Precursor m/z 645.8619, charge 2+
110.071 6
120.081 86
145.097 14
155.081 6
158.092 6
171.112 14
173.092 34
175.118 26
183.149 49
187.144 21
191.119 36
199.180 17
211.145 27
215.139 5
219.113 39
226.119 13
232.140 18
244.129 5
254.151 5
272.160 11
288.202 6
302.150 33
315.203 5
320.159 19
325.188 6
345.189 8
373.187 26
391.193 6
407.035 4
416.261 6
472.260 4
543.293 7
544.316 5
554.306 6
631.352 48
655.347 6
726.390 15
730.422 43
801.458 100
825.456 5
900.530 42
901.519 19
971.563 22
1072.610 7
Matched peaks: 175.12: y_1; 232.14: y_2; 416.26: y_4; 544.32: y_5; 631.35: y_6; 730.42: y_7; 801.46: y_8; 900.53: y_9; 971.56: y_10; 1072.61: y_11; 219.11: b_2; 320.16: b_3; 391.19: b_4; 158.09: y_1-NH3; 302.15: b_3-H2O; 373.19: b_4-H2O; 472.26: b_5-H2O; 543.29: b_6-H2O; 191.12: a_2; 145.10: internal AT-CO; 155.08: internal AT-H2O; 171.11: internal AV; 173.09: internal AT; 226.12: internal ATA-H2O; 244.13: internal ATA; 254.15: internal TAV-H2O; 272.16: internal TAV; 120.08: immonium F
Interpretation: FATAVAVSQAIGR
Conf.: 99%
PTMs: none
Chemical formula: C57H95N17O17
Error: +0.0 ppm
Intensity explained: 77%
Cleavages seen: 10 of 12

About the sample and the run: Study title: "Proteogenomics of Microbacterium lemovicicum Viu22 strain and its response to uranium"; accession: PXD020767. Derived from Microbacterium sp. LEw-1055. Conditions of this sample: strain: Viu22. enzyme=trypsin. The data come from Q Exactive HF.